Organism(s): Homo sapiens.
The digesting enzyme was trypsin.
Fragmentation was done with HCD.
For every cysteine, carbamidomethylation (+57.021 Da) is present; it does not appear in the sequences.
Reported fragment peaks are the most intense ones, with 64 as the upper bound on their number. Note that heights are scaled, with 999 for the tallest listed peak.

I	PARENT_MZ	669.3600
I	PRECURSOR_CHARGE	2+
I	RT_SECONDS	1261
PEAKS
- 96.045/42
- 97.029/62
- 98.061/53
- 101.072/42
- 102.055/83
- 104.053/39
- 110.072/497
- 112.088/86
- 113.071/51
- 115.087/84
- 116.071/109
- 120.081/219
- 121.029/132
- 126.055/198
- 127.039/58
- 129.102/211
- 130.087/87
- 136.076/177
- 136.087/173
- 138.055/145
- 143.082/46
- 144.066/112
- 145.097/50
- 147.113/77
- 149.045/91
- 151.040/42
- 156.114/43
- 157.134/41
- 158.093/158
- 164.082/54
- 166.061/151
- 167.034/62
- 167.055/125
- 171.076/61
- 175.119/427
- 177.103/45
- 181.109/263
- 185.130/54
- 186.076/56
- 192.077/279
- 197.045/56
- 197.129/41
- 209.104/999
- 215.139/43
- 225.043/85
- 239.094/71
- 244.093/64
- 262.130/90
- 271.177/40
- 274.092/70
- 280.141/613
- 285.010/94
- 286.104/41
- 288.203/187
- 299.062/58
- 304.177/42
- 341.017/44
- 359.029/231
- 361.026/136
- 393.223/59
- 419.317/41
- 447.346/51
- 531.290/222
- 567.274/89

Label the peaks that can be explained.
102.055 is imm(E), 110.072 is imm(H), 112.088 is imm(R-NH3), 157.134 is internal-AI-CO, 158.093 is y1-NH3, 175.119 is y1, 181.109 is a2, 185.130 is internal-AI, 209.104 is b2, 244.093 is internal-GGE, 262.130 is b3-H2O, 271.177 is y2-NH3, 280.141 is b3, 288.203 is y2, 393.223 is b4, 531.290 is y5

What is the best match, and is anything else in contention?
AHAILVSDGGELR [confident, 99%]

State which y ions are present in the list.
y1, y2 and y5.

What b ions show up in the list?
b2, b3 and b4.

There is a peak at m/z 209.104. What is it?
The ion observed at m/z 209.104 is b2. It represents the first 2 residues (AH), charge 1+.

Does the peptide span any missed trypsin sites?
The peptide contains none.